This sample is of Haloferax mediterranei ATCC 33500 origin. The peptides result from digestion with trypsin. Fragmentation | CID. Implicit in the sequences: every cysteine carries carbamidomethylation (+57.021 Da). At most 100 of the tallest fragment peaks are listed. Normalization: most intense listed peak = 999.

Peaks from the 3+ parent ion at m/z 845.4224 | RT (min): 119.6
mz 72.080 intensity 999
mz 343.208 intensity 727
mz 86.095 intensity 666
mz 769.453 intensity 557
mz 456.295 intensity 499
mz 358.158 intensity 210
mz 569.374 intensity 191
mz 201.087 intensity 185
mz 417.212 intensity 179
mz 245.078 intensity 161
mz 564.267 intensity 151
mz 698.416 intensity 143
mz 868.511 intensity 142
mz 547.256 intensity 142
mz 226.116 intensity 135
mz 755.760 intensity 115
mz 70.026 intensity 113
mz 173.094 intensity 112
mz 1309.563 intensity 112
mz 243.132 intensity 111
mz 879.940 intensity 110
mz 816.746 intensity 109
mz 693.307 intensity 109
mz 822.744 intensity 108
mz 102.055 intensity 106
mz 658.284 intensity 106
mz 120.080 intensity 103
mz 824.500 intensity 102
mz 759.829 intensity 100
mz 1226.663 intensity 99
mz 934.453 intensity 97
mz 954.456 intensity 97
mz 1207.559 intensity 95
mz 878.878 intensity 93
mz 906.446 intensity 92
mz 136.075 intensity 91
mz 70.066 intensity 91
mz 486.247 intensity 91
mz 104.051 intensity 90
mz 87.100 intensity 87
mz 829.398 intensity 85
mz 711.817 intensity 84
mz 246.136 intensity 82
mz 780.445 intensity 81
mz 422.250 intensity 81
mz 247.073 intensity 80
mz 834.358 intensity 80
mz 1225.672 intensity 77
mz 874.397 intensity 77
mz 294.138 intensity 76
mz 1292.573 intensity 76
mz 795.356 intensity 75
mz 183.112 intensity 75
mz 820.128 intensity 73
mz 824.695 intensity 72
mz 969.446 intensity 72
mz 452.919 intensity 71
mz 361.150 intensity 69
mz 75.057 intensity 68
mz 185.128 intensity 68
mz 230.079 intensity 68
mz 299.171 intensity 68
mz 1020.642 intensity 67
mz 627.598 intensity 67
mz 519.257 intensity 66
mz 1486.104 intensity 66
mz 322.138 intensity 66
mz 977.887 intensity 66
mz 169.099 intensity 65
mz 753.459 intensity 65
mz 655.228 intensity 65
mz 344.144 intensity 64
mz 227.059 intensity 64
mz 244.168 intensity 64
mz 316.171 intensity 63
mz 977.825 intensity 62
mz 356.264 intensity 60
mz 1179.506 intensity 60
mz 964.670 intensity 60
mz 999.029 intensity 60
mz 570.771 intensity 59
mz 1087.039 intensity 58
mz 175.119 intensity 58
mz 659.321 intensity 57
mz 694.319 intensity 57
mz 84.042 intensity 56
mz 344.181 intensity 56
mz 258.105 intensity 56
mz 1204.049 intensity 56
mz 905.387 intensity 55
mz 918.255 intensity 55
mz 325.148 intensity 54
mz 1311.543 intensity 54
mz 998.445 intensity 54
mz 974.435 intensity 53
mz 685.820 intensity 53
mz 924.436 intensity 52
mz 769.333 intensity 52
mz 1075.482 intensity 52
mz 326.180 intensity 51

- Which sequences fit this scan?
  GYTLEELQDMELDEVAELLPAR
Confidence: 99%
Other possibilities: -

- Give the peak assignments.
  y1 +R 175.119 | y3 +PA 343.208 | y4 +L 456.295 | y5 +L 569.374 | y6 +E 698.416 | y7 +A 769.453 | y8 +V 868.511 | y11 +LDE 1225.672 | b3 +GYT 322.138 | b5 +LE 564.267 | b6 +E 693.307 | b8 +LQ 934.453 | b11 +DME 1309.563 | y3-NH3 326.180 | b4-H2O 417.212 | int. AE 201.087 | int. LE 243.132 | int. DE 245.078 | int. DM 247.073 | int. DEV 344.144 | int. TLE 344.181 | int. ELD 358.158 | immonium P 70.066 | immonium V 72.080 | immonium L/I 86.095 | immonium E 102.055 | immonium M 104.051 | immonium Y 136.075

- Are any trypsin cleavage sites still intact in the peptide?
  It has none.